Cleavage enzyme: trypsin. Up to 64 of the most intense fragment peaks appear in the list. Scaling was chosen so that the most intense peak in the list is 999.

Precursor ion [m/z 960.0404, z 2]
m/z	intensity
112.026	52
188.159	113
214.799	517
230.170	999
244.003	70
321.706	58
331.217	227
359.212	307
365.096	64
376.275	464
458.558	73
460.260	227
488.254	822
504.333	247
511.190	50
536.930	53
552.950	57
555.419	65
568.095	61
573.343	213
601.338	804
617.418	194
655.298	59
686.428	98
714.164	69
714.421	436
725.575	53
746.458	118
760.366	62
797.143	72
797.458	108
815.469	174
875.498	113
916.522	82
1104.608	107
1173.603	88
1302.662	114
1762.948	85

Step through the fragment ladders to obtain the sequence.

Given a precursor m/z of 960.0404 and a charge of 2+, the neutral mass equals 1918.066 Da.

y fragments, read from the C-terminus, starting with one water and one proton (19.018):
y1 376.275: +357.257 = K(+229.16)
y2 504.333: +128.058 = Q
y3 617.418: +113.085 = L/I
y4 746.458: +129.040 = E
y5 875.498: +129.040 = E
y7 1104.608: +229.110 = possibly Q + T
Interval from the last y ion to the full peptide (MH+): 814.47 = a stretch of undetermined residues

b series read N-terminus first; origin at a proton (1.007):
b1 359.212: +358.205 = E with the terminal +229.16
b2 488.254: +129.042 = E
b3 601.338: +113.084 = L/I
b4 714.421: +113.083 = L/I
b5 815.469: +101.048 = T
b6 916.522: +101.053 = T
b? 1302.662: +386.140 = a stretch of undetermined residues
Delta mass, final b ion to full peptide (MH+ minus water): 598.40 = a stretch of undetermined residues

b 916.522 plus y 875.498 differs from the neutral mass plus two protons by 128.06 = Q

The matched peptide is (tmt)-EELLTTQEELQK(tmt), calculated mass 1918.066 Da. The ladders do not distinguish L from I.

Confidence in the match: confident, 99%
Ion assignments:
m/z 230.170: tag ion
m/z 488.254: b2
m/z 601.338: b3
m/z 376.275: y1
m/z 714.421: b4
m/z 359.212: b1
m/z 504.333: y2
m/z 331.217: a1
m/z 460.260: a2
m/z 573.343: a3
m/z 617.418: y3
m/z 815.469: b5
m/z 746.458: y4
m/z 1302.662: b9
m/z 875.498: y5
m/z 797.458: b5-H2O
m/z 1104.608: y7
m/z 686.428: a4
m/z 916.522: b6